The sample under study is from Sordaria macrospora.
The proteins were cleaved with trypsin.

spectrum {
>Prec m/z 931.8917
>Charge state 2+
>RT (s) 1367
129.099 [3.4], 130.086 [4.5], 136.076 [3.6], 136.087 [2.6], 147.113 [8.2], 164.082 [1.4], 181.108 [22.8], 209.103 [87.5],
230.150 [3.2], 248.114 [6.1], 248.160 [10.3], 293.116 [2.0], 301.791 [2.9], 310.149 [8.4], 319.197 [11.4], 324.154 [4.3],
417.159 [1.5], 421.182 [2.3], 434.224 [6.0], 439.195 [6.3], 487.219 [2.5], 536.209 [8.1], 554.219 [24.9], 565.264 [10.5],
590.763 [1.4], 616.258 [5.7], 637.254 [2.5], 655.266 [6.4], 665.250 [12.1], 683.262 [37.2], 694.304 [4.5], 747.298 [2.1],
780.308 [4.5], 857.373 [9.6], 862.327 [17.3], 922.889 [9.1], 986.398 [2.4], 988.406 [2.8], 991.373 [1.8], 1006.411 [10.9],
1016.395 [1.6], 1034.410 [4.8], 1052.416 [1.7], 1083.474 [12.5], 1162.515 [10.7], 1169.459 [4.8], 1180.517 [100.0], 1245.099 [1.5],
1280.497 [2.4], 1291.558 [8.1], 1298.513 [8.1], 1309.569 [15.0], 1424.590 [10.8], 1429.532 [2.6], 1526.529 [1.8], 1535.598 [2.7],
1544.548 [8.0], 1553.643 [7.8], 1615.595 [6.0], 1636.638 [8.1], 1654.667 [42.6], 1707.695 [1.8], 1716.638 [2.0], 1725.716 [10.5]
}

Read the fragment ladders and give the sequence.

The precursor ion at m/z 931.8917 carries charge 2+, so its neutral mass is 1861.769 Da.

y series, reading in from the C-terminus, initial value water plus a proton (19.018):
y1 147.113: +128.095 = K
y2 248.160: +101.047 = T
y3 319.197: +71.037 = A
y4 434.224: +115.027 = D
y5 565.264: +131.040 = M
y6 694.304: +129.040 = E
y7 857.373: +163.069 = Y
y8 986.398: +129.025 = E
y10 1180.517: +194.119 = tentatively P + P
y11 1309.569: +129.052 = E
y12 1424.590: +115.021 = D
y13 1553.643: +129.053 = E
y15 1725.716: +172.073 = tentatively A + T, order unknown
Delta mass, final y ion to intact peptide (MH+): 137.06 = H

Take a proton (1.007) as the start and read the b series from the N-terminus:
b2 209.103: +208.096 = tentatively A + H, order unknown
b3 310.149: +101.046 = T
b4 439.195: +129.046 = E
b5 554.219: +115.024 = D
b6 683.262: +129.043 = E
b7 780.308: +97.046 = P
b9 1006.411: +226.103 = tentatively E + P, order unknown
b10 1169.459: +163.048 = Y
b11 1298.513: +129.054 = E

b 209.103 plus y 1725.716 differs from the neutral mass plus two protons by 71.04 = A
b 780.308 plus y 986.398 differs from the neutral mass plus two protons by 97.08 = P

Assigned peptide HATEDEPPEYEMDATK, theoretical mass 1861.768 Da.

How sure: 99%
Fragment ions: 130.086 (y(1)-NH3), 136.076 (imm(Y)), 147.113 (y(1)), 181.108 (a(2)), 209.103 (b(2)), 230.150 (y(2)-H2O), 248.160 (y(2)), 310.149 (b(3)), 319.197 (y(3)), 324.154 (internal EPP), 417.159 (internal ATED), 421.182 (b(4)-H2O), 434.224 (y(4)), 439.195 (b(4)), 487.219 (internal PPEY), 536.209 (b(5)-H2O), 554.219 (b(5)), 565.264 (y(5)), 590.763 (y(10)++), 616.258 (internal PPEYE), 655.266 (a(6)), 665.250 (b(6)-H2O), 683.262 (b(6)), 694.304 (y(6)), 747.298 (internal PPEYEM), 780.308 (b(7)), 857.373 (y(7)), 922.889 (precursor-H2O++), 986.398 (y(8)), 988.406 (b(9)-H2O), 1006.411 (b(9)), 1083.474 (y(9)), 1162.515 (y(10)-H2O), 1169.459 (b(10)), 1180.517 (y(10)), 1280.497 (b(11)-H2O), 1291.558 (y(11)-H2O), 1298.513 (b(11)), 1309.569 (y(11)), 1424.590 (y(12)), 1429.532 (b(12)), 1535.598 (y(13)-H2O), 1553.643 (y(13)), 1615.595 (b(14)), 1636.638 (y(14)-H2O), 1654.667 (y(14)), 1707.695 (y(15)-H2O), 1716.638 (b(15)), 1725.716 (y(15))